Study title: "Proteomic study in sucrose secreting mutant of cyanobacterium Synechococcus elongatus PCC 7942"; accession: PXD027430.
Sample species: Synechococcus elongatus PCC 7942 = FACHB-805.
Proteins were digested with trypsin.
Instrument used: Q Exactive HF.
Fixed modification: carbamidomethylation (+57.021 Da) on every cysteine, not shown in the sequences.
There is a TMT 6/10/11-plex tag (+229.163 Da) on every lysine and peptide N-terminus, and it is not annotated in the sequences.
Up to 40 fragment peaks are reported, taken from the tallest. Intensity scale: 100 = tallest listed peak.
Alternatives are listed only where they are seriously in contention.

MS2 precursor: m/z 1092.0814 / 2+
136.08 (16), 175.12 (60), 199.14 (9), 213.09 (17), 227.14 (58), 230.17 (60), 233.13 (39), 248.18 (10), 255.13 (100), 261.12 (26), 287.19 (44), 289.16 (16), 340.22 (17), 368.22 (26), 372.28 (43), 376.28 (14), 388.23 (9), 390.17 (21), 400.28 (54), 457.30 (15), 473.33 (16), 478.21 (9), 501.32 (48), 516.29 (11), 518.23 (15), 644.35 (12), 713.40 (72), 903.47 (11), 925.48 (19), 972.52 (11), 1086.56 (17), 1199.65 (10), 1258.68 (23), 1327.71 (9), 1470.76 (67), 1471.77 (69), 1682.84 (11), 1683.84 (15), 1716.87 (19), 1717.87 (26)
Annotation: 175.12 y1, 213.09 internal PD, 230.17 intact tag, 287.19 b1, 372.28 a2, 400.28 b2, 473.33 a3, 478.21 y4, 501.32 b3, 713.40 b5, 903.47 y8, 925.48 b7, 1258.68 y11, 1470.76 y13, 1471.77 y13 13C, 1682.84 y15, 1683.84 y15 13C
Suggested sequence: GITPDPDILEQALLGMDR (fairly high)
Modifications: only the fixed ones
Chemical formula: C92[13C]4H160N23[15N]O31S
Error: -1.1 ppm
Share of listed intensity explained: 56%
Backbone bonds with an ion: 8 of 17
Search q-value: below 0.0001
Precursor neutral mass: 2182.148 Da
Residues the ladder does not order: P4-D5, P6-D7, I8-E10, Q11-L14, G15-D17